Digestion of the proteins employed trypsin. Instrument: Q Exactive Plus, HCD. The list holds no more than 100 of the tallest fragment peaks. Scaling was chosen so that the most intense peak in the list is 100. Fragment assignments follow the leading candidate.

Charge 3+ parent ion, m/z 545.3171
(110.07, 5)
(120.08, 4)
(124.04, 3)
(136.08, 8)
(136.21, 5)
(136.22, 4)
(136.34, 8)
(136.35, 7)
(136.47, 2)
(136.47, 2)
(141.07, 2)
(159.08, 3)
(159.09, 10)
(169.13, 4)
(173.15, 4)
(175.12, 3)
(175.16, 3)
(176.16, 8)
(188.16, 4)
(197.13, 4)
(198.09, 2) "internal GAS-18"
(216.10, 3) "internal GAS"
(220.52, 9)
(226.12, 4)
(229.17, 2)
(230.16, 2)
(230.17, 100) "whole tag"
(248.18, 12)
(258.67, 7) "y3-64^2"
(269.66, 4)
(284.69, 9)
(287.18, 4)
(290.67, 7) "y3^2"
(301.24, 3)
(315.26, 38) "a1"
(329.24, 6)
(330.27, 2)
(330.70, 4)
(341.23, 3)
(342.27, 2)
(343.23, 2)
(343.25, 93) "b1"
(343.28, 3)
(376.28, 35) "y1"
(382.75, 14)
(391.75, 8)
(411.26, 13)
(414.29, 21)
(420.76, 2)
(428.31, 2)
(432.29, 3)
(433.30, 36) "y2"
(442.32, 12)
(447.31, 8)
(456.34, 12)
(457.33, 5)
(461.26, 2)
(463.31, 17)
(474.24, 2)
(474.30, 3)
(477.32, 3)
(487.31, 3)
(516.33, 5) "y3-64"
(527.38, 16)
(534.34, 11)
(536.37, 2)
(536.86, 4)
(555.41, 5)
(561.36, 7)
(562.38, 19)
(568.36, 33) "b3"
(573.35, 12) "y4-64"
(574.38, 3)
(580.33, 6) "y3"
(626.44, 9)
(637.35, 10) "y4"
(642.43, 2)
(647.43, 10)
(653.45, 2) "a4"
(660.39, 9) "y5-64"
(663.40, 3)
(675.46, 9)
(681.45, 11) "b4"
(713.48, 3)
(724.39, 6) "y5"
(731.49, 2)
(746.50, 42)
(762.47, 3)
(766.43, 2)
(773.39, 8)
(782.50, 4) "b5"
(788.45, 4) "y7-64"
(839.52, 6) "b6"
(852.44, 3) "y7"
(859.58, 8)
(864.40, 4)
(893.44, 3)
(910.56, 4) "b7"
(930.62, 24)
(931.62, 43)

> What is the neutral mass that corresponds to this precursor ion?
Mass (neutral) 1632.929 Da, computed as (m/z − 1.00728) × 3.

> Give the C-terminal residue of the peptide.
Lysine (K).

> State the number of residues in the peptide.
Number of residues: 12.

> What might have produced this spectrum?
{"(tmt)-IPQITGASGM(ox)GK(tmt)": "99%"}